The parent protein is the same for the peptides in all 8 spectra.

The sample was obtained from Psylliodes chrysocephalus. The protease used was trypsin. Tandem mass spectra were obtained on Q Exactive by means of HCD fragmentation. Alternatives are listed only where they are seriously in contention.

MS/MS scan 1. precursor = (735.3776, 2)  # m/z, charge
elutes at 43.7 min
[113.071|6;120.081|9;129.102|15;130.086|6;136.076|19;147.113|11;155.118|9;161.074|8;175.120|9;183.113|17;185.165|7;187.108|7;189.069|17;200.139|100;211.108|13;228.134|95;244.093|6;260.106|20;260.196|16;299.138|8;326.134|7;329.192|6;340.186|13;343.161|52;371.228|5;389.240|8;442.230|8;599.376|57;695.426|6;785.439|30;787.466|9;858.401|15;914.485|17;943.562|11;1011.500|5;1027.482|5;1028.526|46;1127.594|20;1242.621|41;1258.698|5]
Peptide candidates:
#1 NLDVNEGEPLELK - 99%
Peak identities: 147.113 y1+ +K, 260.196 y2+ +L, 389.240 y3+ +E, 599.376 y5+ +PL, 785.439 y7+ +GE, 914.485 y8+ +E, 1028.526 y9+ +N, 1127.594 y10+ +V, 1242.621 y11+ +D, 228.134 b2+ +NL, 343.161 b3+ +D, 442.230 b4+ +V, 129.102 y1-H2O+, 130.086 y1-NH3+, 371.228 y3-H2O+, 1011.500 y9-NH3+, 211.108 b2-NH3+, 326.134 b3-NH3+, 200.139 a2+, 244.093 int NE, 340.186 int EPL

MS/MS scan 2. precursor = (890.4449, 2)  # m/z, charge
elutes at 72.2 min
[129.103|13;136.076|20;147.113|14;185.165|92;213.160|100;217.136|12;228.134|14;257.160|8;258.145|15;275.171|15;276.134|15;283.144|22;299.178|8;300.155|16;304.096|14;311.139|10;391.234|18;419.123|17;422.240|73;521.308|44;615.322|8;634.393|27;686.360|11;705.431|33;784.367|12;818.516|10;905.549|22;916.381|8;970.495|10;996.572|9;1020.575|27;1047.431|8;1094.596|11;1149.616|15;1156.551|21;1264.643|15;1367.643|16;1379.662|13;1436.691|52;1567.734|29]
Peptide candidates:
#1 VLMGDDEDSLALVFQK - 99%
Peak identities: 147.113 y1+ +K, 275.171 y2+ +Q, 422.240 y3+ +F, 521.308 y4+ +V, 634.393 y5+ +L, 705.431 y6+ +A, 818.516 y7+ +L, 905.549 y8+ +S, 1020.575 y9+ +D, 1149.616 y10+ +E, 1264.643 y11+ +D, 1379.662 y12+ +D, 1436.691 y13+ +G, 1567.734 y14+ +M, 784.367 y14++, 213.160 b2+ +VL, 129.103 y1-H2O+, 257.160 y2-H2O+, 258.145 y2-NH3+, 185.165 a2+, 276.134 int FQ, 304.096 int MGD, 419.123 int MGDD

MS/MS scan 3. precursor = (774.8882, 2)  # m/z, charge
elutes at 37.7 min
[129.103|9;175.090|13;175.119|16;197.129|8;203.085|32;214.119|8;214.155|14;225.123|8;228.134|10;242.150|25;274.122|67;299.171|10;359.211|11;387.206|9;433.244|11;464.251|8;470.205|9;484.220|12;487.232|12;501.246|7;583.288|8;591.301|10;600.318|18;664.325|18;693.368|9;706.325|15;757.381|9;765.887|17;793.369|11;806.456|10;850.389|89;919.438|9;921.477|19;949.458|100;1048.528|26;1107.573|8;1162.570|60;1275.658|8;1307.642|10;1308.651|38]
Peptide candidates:
#1 AMAINVVGEAETTSR - 99%
Peak identities: 175.119 y1+ +R, 464.251 y4+ +TTS, 664.325 y6+ +AE, 793.369 y7+ +E, 850.389 y8+ +G, 949.458 y9+ +V, 1048.528 y10+ +V, 1162.570 y11+ +N, 1275.658 y12+ +I, 203.085 b2+ +AM, 274.122 b3+ +A, 387.206 b4+ +I, 501.246 b5+ +N, 600.318 b6+ +V, 484.220 b5-NH3+, 583.288 b6-NH3+, 175.090 a2+, 359.211 a4+, 765.887 precursor-H2O++, 214.119 int NV, 228.134 int IN, 299.171 int AIN
Further peaks fit a co-eluting peptide: IQSNSVDIQINYR, 2+, precursor 775.40. Ions: 242.150 b2+, 693.368 y5+, 806.456 y6+, 921.477 y7+, 1107.573 y9+, 1308.651 y11+

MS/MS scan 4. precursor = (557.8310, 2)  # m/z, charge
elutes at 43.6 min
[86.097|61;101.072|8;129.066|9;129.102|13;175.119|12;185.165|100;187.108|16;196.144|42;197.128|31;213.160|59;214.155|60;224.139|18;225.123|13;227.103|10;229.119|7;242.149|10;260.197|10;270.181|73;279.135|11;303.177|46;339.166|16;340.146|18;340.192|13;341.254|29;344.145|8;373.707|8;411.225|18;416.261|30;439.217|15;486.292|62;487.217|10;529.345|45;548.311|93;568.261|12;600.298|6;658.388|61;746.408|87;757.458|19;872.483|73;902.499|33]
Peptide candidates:
#1 IVGVPYPEIK - 99%
Peak identities: 260.197 y2+ +IK, 486.292 y4+ +PE, 746.408 y6+ +PY, 373.707 y6++, 902.499 y8+ +GV, 213.160 b2+ +IV, 270.181 b3+ +G, 129.102 y1-H2O+, 185.165 a2+, 487.217 int PYPE, 600.298 int PYPEI, 86.097 imm. L/I
Further peaks fit a co-eluting peptide: QIDVELIGAR, 2+, precursor 557.32. Ions: 175.119 y1+, 242.149 b2+, 303.177 y3+, 416.261 y4+, 529.345 y5+, 658.388 y6+, 757.458 y7+, 872.483 y8+

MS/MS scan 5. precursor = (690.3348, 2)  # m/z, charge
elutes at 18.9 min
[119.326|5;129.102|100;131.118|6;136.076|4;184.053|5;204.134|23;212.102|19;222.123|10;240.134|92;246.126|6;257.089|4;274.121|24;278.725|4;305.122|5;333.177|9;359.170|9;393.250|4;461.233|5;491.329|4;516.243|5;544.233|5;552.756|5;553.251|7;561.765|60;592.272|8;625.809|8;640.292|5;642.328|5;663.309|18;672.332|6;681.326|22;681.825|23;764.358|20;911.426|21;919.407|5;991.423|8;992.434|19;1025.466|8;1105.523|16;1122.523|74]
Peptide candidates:
#1 EKPNFTAMQEGK - 99%
Peak identities: 204.134 y2+ +GK, 333.177 y3+ +E, 461.233 y4+ +Q, 592.272 y5+ +M, 663.309 y6+ +A, 764.358 y7+ +T, 911.426 y8+ +F, 1025.466 y9+ +N, 1122.523 y10+ +P, 561.765 y10++, 625.809 y11++ +K, 129.102 y1-H2O+, 552.756 y10-H2O++, 553.251 y10-NH3++, 240.134 b2-H2O+, 681.326 precursor-H2O++, 681.825 precursor-NH3++, 212.102 int PN, 359.170 int PNF

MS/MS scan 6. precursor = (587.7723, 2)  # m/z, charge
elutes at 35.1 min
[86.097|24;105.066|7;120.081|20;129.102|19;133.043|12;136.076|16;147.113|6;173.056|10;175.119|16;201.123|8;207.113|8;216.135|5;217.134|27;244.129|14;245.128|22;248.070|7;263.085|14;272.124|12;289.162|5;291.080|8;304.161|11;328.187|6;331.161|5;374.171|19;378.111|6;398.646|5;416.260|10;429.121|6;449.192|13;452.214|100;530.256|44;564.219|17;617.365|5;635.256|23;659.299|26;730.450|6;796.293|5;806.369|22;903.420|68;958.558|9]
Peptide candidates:
#1 DGVPFEPEER - 99%
Peak identities: 175.119 y1+ +R, 304.161 y2+ +E, 530.256 y4+ +PE, 659.299 y5+ +E, 806.369 y6+ +F, 903.420 y7+ +P, 452.214 y7++, 173.056 b2+ +DG, 272.124 b3+ +V, 244.129 a3+, 217.134 int PF-CO, 245.128 int PF, 374.171 int PFE, 120.081 imm. F
Further peaks fit a co-eluting peptide: SKDILSIEIR, 2+, precursor 587.35. Ions: 216.135 b2+, 331.161 b3+, 617.365 y5+, 730.450 y6+, 958.558 y8+

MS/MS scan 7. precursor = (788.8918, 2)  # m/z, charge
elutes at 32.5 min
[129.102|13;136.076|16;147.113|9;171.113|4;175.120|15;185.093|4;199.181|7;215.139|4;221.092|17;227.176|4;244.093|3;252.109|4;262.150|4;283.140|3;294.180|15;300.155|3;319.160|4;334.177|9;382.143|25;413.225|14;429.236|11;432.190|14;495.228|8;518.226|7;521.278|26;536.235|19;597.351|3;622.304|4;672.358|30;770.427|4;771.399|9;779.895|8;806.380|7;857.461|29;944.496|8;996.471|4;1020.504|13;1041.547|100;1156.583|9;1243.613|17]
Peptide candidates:
#1 YGISDPSPYAITHR - 99%
Peak identities: 175.120 y1+ +R, 413.225 y3+ +TH, 597.351 y5+ +AI, 857.461 y7+ +PY, 429.236 y7++, 944.496 y8+ +S, 1041.547 y9+ +P, 521.278 y9++, 1156.583 y10+ +D, 1243.613 y11+ +S, 622.304 y11++, 221.092 b2+ +YG, 334.177 b3+ +I, 536.235 b5+ +SD, 518.226 b5-H2O+, 779.895 precursor-H2O++, 171.113 int GI, 185.093 int PS, 215.139 int IT, 136.076 imm. Y

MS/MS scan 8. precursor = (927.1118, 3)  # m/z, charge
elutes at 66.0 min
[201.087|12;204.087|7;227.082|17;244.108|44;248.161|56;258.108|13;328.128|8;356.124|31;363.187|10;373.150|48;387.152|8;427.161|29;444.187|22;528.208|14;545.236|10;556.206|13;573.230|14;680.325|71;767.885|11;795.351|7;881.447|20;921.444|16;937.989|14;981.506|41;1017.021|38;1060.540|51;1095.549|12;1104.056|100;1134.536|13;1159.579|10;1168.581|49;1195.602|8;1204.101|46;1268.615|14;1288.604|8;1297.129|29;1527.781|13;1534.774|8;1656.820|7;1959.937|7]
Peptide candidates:
#1 WGEAESSASLNILMRPEIDGPYDTK - 99%
Peak identities: 248.161 y2+ +TK, 363.187 y3+ +D, 680.325 y6+ +GPY, 795.351 y7+ +D, 1134.536 y10+ +PEI, 767.885 y13++ +LMR, 881.447 y15++ +NI, 937.989 y16++ +L, 981.506 y17++ +S, 1017.021 y18++ +A, 1060.540 y19++ +S, 1104.056 y20++ +S, 1168.581 y21++ +E, 1204.101 y22++ +A, 1268.615 y23++ +E, 1297.129 y24++ +G, 244.108 b2+ +WG, 373.150 b3+ +E, 444.187 b4+ +A, 573.230 b5+ +E, 1095.549 y20-NH3++, 1159.579 y21-H2O++, 1288.604 y24-NH3++, 545.236 a5+, 921.444 precursor-NH3+++, 201.087 int EA, 258.108 int GEA, 387.152 int GEAE

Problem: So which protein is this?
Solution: Obscurin (PSYICH_LOCUS8494, A0A9P0GFX6).